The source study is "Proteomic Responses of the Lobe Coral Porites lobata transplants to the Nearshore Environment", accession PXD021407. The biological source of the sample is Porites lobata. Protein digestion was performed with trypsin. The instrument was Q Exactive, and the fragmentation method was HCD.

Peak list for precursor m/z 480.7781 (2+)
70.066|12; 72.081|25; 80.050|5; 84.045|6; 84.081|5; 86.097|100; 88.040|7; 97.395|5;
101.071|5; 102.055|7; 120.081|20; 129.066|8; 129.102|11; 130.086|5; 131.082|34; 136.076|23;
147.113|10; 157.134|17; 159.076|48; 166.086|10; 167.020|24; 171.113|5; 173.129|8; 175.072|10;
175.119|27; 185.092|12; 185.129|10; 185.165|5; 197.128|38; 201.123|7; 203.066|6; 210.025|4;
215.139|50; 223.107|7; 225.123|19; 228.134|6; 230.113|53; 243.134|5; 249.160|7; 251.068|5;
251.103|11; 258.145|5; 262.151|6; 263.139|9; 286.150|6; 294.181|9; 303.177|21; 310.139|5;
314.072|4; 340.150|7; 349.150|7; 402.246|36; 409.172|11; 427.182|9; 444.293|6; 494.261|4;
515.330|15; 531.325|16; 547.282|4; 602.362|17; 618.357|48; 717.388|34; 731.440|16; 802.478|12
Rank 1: SAALSSGVLR
Confidence: almost certain
PTMs: none | Formula: C40H73N13O14 | Calculated mass: 959.5400 Da | Explained intensity: 39% | Bonds covered: 6 of 9 | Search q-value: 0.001 | Measured neutral mass: 959.542 Da
Fragment matches: {"y1": 175.119, "y4": 444.293, "y5": 531.325, "y6": 618.357, "y7": 731.440, "y8": 802.478, "b2": 159.076, "b3": 230.113, "a2": 131.082, "immonium V": 72.081, "immonium L/I": 86.097}